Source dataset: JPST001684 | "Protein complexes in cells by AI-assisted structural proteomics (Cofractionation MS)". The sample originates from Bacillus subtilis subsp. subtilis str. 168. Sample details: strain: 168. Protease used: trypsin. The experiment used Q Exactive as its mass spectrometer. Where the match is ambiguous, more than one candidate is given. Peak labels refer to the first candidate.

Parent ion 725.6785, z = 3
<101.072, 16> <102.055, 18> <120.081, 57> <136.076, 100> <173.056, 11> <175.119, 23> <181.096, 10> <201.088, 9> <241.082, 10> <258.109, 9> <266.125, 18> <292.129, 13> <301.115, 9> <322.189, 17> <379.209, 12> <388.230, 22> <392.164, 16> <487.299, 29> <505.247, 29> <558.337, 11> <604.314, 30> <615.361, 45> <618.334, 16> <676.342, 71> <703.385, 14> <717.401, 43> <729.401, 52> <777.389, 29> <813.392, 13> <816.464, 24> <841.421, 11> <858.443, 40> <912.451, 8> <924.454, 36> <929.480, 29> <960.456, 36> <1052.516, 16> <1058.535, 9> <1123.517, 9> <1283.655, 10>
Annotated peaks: a2+ (101.072); Imm-E (102.055); Imm-F (120.081); Imm-Y (136.076); DG internal (173.056); y1+ (175.119); QE internal (258.109); b3+ (266.125); YQ internal (292.129); y2+ (322.189); b4+ (379.209); y5+ (676.342); y6+ (777.389); b8+ (813.392); y7+ (924.454); b9+ (960.456); y8+ (1052.516); b10+ (1123.517)
Possible identities:
- GAHIYVDGFYQFTPQEFR: firm, 99%
PTMs: none
Formula: C103H139N25O28
Error: -3.9 ppm
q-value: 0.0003
Taxon: Bacillus subtilis
Observed mass: 2174.014 Da
Order not fixed by the main ion series: G1-H3, Y5-G8, P14-E16